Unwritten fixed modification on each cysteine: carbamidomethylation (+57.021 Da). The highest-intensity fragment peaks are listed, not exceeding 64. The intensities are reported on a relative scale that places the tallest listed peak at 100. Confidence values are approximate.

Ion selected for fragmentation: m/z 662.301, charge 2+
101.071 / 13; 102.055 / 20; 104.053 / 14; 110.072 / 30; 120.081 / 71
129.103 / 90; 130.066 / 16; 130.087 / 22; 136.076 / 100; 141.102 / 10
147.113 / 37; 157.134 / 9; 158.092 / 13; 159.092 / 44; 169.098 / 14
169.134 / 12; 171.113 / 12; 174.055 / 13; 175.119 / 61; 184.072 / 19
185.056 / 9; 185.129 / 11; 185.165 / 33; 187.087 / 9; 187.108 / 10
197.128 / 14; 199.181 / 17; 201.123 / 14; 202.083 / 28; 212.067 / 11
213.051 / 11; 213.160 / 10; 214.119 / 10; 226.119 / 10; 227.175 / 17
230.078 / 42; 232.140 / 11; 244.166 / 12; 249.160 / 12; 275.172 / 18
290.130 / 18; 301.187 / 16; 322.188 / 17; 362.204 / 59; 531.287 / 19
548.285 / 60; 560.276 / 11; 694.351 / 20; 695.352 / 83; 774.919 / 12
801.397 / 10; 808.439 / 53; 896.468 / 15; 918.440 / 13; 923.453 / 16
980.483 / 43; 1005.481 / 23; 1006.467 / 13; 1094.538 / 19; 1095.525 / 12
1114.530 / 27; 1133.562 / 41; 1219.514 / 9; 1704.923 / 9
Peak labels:
147.113: y1 +K
275.172: y3 +GA
362.204: y4 +S
548.285: y5 +W
695.352: y6 +F
808.439: y7 +L
980.483: y9 +GD
1094.538: y10 +N
230.078: b2 +ND
129.103: y1-18
130.087: y1-17
201.123: y2-17
212.067: b2-18
213.051: b2-17
202.083: a2
120.081: F immonium
159.092: W immonium
Best hit: NDNGDLFWSGAK (99%)
Formula: C58H82N16O20 | Monoisotopic mass: 1322.5891 Da | Bonds covered: 8 of 11 | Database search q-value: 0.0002 | Taxon: Trypanosoma brucei | Observed mass: 1322.587 Da | Order taken from the database: N1-D2, G4-D5, G10-A11

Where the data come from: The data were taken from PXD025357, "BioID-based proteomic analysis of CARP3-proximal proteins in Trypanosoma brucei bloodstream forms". Sample species: Trypanosoma brucei. Sample details: material: cells; time: bloodstream form. Protease: trypsin. MS instrument: Q Exactive. Multiply charged fragments may be listed at their singly charged m/z, since the data were charge-deconvoluted.